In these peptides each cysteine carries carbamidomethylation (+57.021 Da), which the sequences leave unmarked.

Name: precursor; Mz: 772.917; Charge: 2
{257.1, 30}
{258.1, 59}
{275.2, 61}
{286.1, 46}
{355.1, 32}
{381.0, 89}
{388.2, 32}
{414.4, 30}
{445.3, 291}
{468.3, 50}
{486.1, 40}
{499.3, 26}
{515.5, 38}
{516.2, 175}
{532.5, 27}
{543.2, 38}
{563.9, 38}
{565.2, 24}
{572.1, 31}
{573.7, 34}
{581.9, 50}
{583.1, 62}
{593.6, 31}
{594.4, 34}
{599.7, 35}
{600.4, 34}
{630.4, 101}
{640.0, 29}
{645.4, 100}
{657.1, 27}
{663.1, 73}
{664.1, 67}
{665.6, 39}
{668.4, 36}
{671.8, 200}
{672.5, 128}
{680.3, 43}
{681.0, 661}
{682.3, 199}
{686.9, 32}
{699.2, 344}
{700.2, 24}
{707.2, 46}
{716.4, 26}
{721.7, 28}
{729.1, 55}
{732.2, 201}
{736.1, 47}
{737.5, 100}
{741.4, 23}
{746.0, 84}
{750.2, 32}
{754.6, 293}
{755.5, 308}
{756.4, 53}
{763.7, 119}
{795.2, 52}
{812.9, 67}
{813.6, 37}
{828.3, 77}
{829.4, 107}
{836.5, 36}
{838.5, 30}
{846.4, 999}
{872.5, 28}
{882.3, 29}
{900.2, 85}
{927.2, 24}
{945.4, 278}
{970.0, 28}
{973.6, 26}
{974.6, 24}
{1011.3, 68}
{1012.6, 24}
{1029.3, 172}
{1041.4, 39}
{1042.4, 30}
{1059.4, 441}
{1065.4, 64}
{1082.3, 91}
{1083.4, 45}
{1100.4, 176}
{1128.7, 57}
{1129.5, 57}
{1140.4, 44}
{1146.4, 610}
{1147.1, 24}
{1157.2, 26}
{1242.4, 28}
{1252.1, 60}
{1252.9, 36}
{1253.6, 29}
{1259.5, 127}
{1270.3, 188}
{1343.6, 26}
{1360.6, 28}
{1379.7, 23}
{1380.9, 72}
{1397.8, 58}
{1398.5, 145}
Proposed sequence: AITLSNVNSEAGLQK, probability 0.99
PTMs: none
Chemical formula: C65H113N19O24
Calculated mass: 1543.8206 Da
Share of listed intensity explained: 67%
Order not shown by the fragments: none
Ions assigned:
| m/z | ion |
|---|---|
| 286.1 | b3+ |
| 381.0 | b4-H2O+ |
| 388.2 | y3+ |
| 445.3 | y4+ |
| 486.1 | b5+ |
| 516.2 | y5+ |
| 572.1 | a6+ |
| 583.1 | b6-NH3+ |
| 630.4 | y12++ |
| 645.4 | y6+ |
| 671.8 | y13-H2O++ |
| 681.0 | y13++ |
| 682.3 | b7-NH3+ |
| 699.2 | b7+ |
| 700.2 | b7+ isotope |
| 732.2 | y7+ |
| 737.5 | y14++ |
| 763.7 | prec-H2O++ |
| 828.3 | y8-H2O+ |
| 846.4 | y8+ |
| 882.3 | b9-H2O+ |
| 900.2 | b9+ |
| 927.2 | y9-H2O+ |
| 945.4 | y9+ |
| 1011.3 | b10-H2O+ |
| 1029.3 | b10+ |
| 1041.4 | y10-H2O+ |
| 1059.4 | y10+ |
| 1082.3 | b11-H2O+ |
| 1100.4 | b11+ |
| 1140.4 | b12-NH3+ |
| 1146.4 | y11+ |
| 1259.5 | y12+ |
| 1270.3 | b13+ |
| 1343.6 | y13-NH3+ |
| 1360.6 | y13+ |
| 1398.5 | b14+ |

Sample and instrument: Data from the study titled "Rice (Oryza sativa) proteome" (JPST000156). The biological material was derived from Oryza sativa. The sample: material: undifferentiated cultured cells; extract: tryptic digest; fraction: SCX flow-through. The peptides result from digestion with trypsin. Setup: LTQ Orbitrap, CID. Fragment m/z values are accurate only to about 0.5.